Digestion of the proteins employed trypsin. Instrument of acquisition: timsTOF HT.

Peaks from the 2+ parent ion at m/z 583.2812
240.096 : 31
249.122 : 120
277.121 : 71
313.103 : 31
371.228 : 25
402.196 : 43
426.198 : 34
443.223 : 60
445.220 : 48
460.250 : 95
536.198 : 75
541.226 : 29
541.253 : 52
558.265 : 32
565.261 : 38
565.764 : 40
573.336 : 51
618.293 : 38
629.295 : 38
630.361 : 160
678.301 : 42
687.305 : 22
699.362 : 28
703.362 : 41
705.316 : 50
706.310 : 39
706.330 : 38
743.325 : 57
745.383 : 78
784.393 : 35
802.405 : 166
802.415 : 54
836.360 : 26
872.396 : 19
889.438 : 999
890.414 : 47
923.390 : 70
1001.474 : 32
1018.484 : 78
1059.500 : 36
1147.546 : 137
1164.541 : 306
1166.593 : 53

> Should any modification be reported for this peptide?
No, none to report.

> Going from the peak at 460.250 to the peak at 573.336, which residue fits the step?
The peaks are 113.086 apart, matching leucine or isoleucine (L/I) with residue mass 113.084.

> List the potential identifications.
FESGDGIQANK (secure)

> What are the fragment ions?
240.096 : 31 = ?
249.122 : 120 = a(2)+
277.121 : 71 = b(2)+
313.103 : 31 = ?
371.228 : 25 = ?
402.196 : 43 = ?
426.198 : 34 = ?
443.223 : 60 = y(4)-NH3+
445.220 : 48 = y(9)++
460.250 : 95 = y(4)+
536.198 : 75 = b(5)+
541.226 : 29 = ?
541.253 : 52 = ?
558.265 : 32 = ?
565.261 : 38 = ?
565.764 : 40 = ?
573.336 : 51 = y(5)+
618.293 : 38 = ?
629.295 : 38 = ?
630.361 : 160 = y(6)+
678.301 : 42 = ?
687.305 : 22 = ?
699.362 : 28 = ?
703.362 : 41 = ?
705.316 : 50 = ?
706.310 : 39 = b(7)+
706.330 : 38 = ?
743.325 : 57 = ?
745.383 : 78 = y(7)+
784.393 : 35 = y(8)-H2O+
802.405 : 166 = y(8)+
802.415 : 54 = ?
836.360 : 26 = ?
872.396 : 19 = y(9)-NH3+
889.438 : 999 = y(9)+
890.414 : 47 = ?
923.390 : 70 = ?
1001.474 : 32 = ?
1018.484 : 78 = y(10)+
1059.500 : 36 = ?
1147.546 : 137 = ?
1164.541 : 306 = ?
1166.593 : 53 = ?

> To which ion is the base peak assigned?
You are looking at y(9)+ at m/z 889.438, which corresponds to the last 9 residues (SGDGIQANK), charge 1+.

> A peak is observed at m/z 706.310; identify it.
That's b(7)+ at m/z 706.310, in other words the first 7 residues (FESGDGI), charge 1+.

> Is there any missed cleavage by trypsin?
Missed cleavages: none.